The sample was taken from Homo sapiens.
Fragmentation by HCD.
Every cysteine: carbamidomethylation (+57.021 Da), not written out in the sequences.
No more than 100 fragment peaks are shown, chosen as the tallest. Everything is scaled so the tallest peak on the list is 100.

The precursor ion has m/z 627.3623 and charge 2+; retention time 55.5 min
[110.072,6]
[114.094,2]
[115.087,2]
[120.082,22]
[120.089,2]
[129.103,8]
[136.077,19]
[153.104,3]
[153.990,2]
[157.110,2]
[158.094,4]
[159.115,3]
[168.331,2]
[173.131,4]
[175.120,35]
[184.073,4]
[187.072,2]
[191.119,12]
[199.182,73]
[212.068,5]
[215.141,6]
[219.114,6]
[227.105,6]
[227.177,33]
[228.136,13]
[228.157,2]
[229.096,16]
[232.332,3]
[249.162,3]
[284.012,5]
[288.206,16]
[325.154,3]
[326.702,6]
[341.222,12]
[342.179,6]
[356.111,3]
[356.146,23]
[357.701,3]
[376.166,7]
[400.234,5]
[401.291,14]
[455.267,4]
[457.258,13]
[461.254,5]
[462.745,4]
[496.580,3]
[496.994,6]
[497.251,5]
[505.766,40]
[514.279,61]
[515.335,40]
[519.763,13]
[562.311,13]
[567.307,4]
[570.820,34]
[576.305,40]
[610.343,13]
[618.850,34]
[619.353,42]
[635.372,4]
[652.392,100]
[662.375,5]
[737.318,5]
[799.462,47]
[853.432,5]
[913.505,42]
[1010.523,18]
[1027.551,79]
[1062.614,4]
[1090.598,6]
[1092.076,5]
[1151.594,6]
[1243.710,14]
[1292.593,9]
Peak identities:
652.392	y5
1027.551	y8
199.182	a2
514.279	y8(2+)
799.462	y6
619.353	prec-NH3(2+) 13C
913.505	y7
505.766	y8-NH3(2+)
515.335	y4
175.120	y1
618.850	prec-NH3(2+)
570.820	y9(2+)
227.177	b2
120.082	imm F
1010.523	y8-NH3
288.206	y2
229.096	internal NN
401.291	y3
562.311	y9-NH3(2+)
457.258	y7(2+)
228.136	internal LN
341.222	b3
376.166	internal NNF
110.072	imm H
342.179	internal LNN
326.702	y5(2+)
853.432	b7
400.234	y6(2+)
158.094	y1-NH3
635.372	y5-NH3
455.267	b4
157.110	y1-H2O
Top candidate: LLNNFHNLLR - very strong
Monoisotopic mass: 1252.7040 Da
Precursor mass error: +4.8 ppm
Backbone bonds with an ion: 9 of 9
Source protein: Short transient receptor potential channel 4-associated protein (TRPC4AP, Q8TEL6)
Location: 725-734
Species: Homo sapiens
Neutral mass: 1252.710 Da